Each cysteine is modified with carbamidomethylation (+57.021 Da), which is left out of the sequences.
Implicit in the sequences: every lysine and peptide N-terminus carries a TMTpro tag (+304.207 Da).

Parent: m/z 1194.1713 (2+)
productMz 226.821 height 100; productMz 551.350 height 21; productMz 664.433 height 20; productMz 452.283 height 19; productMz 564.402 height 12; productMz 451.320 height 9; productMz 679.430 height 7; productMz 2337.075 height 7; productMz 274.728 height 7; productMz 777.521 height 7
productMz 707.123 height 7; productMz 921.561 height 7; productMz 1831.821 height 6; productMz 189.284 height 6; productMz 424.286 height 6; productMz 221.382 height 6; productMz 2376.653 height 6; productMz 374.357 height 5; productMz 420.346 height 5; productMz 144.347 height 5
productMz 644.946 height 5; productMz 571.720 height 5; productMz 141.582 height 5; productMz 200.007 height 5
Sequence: FVLLGGPEDSFIEDIK
Probability correct: 0.99
Elemental formula: C99[13C]14H177N19[15N]4O32
Monoisotopic mass: 2386.3281 Da
Precursor mass error: -0.0 ppm
Bonds covered: 8 of 15
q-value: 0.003
Organism: Bdellovibrio bacteriovorus
Measured neutral mass: 2386.328 Da
Ions assigned:
y_1	451.320
y_2	564.402
y_3	679.430
y_5	921.561
b_1	452.283
b_2	551.350
b_3	664.433
b_4	777.521
a_1	424.286

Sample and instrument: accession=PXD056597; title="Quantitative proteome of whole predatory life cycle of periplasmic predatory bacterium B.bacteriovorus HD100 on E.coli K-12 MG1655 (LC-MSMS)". Sample source (organism): Bdellovibrio bacteriovorus HD100. The sample: strain: HD100 and K-12 MG1655; material: cell pellet; genotype: wild type; medium: Ca/HEPES buffer. The digesting enzyme was trypsin. Data were collected on Orbitrap Fusion Lumos.